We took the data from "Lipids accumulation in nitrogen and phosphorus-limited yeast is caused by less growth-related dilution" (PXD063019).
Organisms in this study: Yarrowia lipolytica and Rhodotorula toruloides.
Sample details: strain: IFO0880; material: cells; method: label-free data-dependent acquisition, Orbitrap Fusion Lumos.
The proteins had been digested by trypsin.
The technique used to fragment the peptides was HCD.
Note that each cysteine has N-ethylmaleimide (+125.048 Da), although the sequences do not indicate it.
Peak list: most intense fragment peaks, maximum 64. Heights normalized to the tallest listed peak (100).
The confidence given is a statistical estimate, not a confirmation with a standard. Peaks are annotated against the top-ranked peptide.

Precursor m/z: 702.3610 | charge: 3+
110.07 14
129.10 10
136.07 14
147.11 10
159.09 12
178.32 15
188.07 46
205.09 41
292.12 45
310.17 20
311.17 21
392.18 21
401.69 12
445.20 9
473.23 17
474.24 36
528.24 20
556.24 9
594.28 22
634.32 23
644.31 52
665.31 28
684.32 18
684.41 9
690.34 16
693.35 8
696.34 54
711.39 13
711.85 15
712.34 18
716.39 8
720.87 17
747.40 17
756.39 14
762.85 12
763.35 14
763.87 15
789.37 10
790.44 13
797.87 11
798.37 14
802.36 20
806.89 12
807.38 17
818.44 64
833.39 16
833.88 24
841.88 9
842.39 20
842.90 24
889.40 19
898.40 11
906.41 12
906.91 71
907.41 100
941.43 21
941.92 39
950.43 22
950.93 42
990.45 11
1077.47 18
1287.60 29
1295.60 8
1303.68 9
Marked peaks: imm(H) = 110.07 | imm(Y) = 136.07 | y(9)++ = 445.20 | y(6) = 594.28 | b(5) = 634.32 | y(13)++ = 644.31 | y(7) = 665.31 | parent-H2O+++ = 696.34 | b(13)++ = 720.87 | b(6) = 747.40 | b(14)++ = 756.39 | a(7) = 790.44 | y(8) = 802.36 | b(7) = 818.44 | y(9) = 889.40 | y(10) = 990.45 | y(11) = 1077.47 | y(13) = 1287.60 | b(12) = 1303.68
Suggested sequence: RTYVNLAPISTSHATSSGSR
Chance of being right: 0.90
Error: -2.4 ppm
Backbone bonds with an ion: 9 of 19
Measured neutral mass: 2104.061 Da